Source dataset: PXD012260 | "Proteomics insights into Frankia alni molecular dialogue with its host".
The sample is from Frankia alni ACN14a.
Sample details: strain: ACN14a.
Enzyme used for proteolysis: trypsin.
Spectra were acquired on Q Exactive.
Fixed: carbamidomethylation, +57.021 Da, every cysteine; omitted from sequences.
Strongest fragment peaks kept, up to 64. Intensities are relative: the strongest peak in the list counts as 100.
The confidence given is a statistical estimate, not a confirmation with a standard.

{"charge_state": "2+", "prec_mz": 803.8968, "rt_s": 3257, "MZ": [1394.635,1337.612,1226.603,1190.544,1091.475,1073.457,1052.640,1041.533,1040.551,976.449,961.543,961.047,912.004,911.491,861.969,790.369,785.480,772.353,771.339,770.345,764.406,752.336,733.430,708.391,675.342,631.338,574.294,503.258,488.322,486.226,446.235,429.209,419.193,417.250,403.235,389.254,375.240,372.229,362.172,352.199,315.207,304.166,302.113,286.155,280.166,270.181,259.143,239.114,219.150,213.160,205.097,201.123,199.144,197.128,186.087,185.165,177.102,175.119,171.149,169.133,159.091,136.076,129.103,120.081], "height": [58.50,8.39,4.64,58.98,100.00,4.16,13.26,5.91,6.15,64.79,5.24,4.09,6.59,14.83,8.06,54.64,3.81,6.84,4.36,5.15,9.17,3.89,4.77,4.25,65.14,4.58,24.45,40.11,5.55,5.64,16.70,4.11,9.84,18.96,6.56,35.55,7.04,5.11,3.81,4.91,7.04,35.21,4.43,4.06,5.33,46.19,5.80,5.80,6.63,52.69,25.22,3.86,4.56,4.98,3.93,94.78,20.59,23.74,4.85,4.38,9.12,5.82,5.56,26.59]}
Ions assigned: 120.081 [imm. F] | 159.091 [imm. W] | 175.119 [y1] | 177.102 [GF-28 internal] | 185.165 [a2] | 205.097 [GF internal] | 213.160 [b2] | 270.181 [b3] | 302.113 [DW internal] | 304.166 [VGF internal] | 362.172 [FVD internal] | 389.254 [a4] | 403.235 [VGFV internal] | 417.250 [b4] | 419.193 [GFVD internal] | 429.209 [y4-17] | 446.235 [y4] | 486.226 [y5-17] | 503.258 [y5] | 574.294 [y6] | 675.342 [y7] | 772.353 [y8-18] | 790.369 [y8] | 976.449 [y9] | 1073.457 [y10-18] | 1091.475 [y10] | 1190.544 [y11] | 1337.612 [y12] | 1394.635 [y13]
Sequences that fit:
  LVGFVDWDTAGPSSR (almost certain, 99%)
Molecular formula: C72H107N19O23
Calculated mass: 1605.7787 Da
Matched intensity: 82%
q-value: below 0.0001
Protein match: TfxG-like immunity protein against TfxA-like peptides (FRAAL3947, Q0RIS6)
Position in protein: 121-135
Species: Frankia alni